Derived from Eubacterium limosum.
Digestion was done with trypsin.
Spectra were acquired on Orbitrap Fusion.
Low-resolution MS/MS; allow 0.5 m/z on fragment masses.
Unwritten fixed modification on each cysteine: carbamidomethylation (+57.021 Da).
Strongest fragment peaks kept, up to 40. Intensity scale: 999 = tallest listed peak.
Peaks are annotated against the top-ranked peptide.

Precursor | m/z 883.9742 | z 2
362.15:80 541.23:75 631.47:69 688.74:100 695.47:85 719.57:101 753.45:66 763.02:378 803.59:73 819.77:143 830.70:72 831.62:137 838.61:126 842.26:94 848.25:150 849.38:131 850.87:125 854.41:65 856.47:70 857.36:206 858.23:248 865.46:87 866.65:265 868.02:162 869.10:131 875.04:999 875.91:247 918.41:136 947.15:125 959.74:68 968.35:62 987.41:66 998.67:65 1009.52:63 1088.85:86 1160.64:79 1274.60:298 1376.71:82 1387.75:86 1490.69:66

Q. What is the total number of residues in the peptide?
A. It contains 15 residues.

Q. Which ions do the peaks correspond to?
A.
803.59: y7
918.41: y8 +D
1160.64: y10 +EI
1274.60: y11 +N
1387.75: y12 +L
763.02: y13 2+ +H
819.77: y14 2+ +L
1376.71: b12
688.74: b12 2+
362.15: b3-H2O
875.04: precursor-H2O 2+

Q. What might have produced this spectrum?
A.
1. ELHLNEIDDVVVLMK (prob. 99%)

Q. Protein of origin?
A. Aspartate carbamoyltransferase regulatory subunit (B2M23_05790, A0AAC9W2N8), residues 27 to 41.

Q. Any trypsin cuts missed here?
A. Zero missed sites.

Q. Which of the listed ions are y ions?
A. y7, y8, y10, y11, y12, y13 and y14.